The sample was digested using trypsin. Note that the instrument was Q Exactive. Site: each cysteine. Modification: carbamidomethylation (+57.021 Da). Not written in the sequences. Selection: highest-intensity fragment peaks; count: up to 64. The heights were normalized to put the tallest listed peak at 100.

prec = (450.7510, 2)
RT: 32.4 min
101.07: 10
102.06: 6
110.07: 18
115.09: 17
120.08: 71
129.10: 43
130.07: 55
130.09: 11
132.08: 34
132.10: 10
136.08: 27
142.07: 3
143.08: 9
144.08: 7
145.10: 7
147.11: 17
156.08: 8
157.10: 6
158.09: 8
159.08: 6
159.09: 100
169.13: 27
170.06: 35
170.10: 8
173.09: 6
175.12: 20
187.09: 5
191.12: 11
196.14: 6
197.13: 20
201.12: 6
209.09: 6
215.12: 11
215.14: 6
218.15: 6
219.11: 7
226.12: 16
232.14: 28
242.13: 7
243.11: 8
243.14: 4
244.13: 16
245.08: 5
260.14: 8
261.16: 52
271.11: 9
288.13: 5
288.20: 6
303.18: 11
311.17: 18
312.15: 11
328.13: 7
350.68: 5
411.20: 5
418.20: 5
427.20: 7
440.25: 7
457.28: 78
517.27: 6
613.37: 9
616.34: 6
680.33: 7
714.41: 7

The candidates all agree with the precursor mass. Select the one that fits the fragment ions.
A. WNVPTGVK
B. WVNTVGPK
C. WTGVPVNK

C, namely WTGVPVNK. For the b and y ions, the match counts are 2 for A, 2 for B and 6 for C.

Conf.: confident, 99%
Assigned peaks: [(129.10, "y1-H2O"), (130.09, "y1-NH3"), (147.11, "y1"), (159.09, "immonium W"), (243.14, "y2-H2O"), (244.13, "y2-NH3"), (260.14, "a2"), (261.16, "y2"), (288.13, "b2"), (311.17, "int. PVN"), (440.25, "y4-NH3"), (457.28, "y4"), (613.37, "y6"), (714.41, "y7")]